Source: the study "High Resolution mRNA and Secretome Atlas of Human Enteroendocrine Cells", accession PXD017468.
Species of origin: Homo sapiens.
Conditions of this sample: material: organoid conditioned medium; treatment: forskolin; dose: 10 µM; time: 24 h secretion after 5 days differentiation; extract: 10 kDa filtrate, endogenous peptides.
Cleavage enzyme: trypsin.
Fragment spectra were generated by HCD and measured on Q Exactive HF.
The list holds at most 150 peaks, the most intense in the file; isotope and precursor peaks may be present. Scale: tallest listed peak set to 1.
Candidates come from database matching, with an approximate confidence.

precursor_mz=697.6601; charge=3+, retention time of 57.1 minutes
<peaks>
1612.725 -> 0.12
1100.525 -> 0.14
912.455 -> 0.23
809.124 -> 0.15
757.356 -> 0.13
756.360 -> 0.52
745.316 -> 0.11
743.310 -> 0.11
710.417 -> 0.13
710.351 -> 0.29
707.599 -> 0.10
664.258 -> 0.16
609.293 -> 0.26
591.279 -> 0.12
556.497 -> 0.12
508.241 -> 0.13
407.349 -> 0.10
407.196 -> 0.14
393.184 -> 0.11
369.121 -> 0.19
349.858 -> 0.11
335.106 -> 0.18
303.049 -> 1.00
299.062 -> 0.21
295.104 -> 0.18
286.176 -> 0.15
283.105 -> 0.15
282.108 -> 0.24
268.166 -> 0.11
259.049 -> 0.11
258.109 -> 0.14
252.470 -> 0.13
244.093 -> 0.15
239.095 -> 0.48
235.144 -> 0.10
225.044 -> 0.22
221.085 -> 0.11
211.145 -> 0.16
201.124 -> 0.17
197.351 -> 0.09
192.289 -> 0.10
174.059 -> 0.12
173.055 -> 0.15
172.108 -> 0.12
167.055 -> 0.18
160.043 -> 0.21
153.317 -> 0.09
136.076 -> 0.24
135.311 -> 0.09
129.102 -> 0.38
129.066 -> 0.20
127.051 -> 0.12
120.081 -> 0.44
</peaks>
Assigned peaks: imm F 120.081, y1-H2O+ 129.102, imm Y 136.076, b2+ 173.055, b3+ 244.093, int. GAE 258.109, b4-H2O+ 283.105, y3+ 407.196, y4+ 508.241, y5-H2O+ 591.279, y5+ 609.293, b7+ 664.258, b8-H2O+ 745.316, y6+ 756.360, y8+ 912.455, y10+ 1100.525
ID: GDAGAEYVVESTGVFTTMEK
Probability correct: 90%
Mods: none | Intensity explained: 35% | Source protein: Glyceraldehyde-3-phosphate dehydrogenase (GAPDH, P04406) | Protein positions: 88-107